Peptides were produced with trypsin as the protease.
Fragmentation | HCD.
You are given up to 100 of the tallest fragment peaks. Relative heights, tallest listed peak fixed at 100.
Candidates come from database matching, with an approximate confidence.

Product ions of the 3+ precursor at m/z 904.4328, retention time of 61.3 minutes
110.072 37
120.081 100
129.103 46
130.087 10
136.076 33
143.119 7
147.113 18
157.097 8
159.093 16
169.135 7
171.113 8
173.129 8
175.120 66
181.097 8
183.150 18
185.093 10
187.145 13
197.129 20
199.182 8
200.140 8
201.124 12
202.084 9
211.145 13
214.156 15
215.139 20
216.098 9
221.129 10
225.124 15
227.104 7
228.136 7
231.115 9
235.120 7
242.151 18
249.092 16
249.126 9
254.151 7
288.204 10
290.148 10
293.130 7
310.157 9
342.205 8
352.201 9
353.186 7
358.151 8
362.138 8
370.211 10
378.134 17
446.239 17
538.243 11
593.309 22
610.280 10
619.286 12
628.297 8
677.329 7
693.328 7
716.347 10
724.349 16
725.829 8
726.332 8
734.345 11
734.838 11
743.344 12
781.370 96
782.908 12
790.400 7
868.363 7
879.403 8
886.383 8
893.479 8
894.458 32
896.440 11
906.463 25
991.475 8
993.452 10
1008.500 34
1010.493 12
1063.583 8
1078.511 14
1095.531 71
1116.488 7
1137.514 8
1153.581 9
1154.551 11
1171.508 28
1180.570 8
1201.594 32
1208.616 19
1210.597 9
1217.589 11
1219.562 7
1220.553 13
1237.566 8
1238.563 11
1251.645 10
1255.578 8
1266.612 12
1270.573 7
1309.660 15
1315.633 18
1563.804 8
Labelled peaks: y1 +R (175.120); y2 +D (290.148); y4 +GV (446.239); y5 +F (593.309); y6 +M (724.349); y7 +G (781.370); y8 +L (894.458); y9 +N (1008.500); y10 +S (1095.531); y11 +L (1208.616); y12 +T (1309.660); b2 +QL (242.151); b3 +Q (370.211); b7 (896.440); b11 (1255.578); b11^2+ (628.297); y9-NH3 (991.475); y10-NH3 (1078.511); b2-NH3 (225.124); b3-H2O (352.201); b3-NH3 (353.186); b6-NH3 (716.347); b7-NH3 (879.403); b8-NH3 (993.452); b11-H2O (1237.566); b11-H2O^2+ (619.286); b13-H2O^2+ (743.344); a2 (214.156); internal-GV-CO (129.103); internal-LG-CO (143.119); internal-GV (157.097); internal-LG (171.113); internal-LS-CO (173.129); internal-TL-CO (187.145); internal-TL-H2O (197.129); internal-NL-CO (200.140); internal-LS (201.124); internal-NS (202.084); internal-TL (215.139); internal-TF-CO (221.129); internal-NL (228.136); internal-TF-H2O (231.115); internal-PH (235.120); internal-TF (249.126); immonium H (110.072); immonium F (120.081); immonium Y (136.076); b11-H2O M+1 (1238.563)
Top hit: QLQPHEYNSGTFTLSNLGMFGVDR
Match confidence: 99%
Alternatives: none
Modified residues: none
Chemical formula: C119H179N33O38S
Monoisotopic mass: 2710.2809 Da
Precursor mass error: -1.6 ppm
Explained intensity: 63%
Cleavages seen: 15 of 23
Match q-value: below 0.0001
Neutral mass: 2710.277 Da
Order not shown by the fragments: Q1-L2, P4-Y7, N8-T11, G21-V22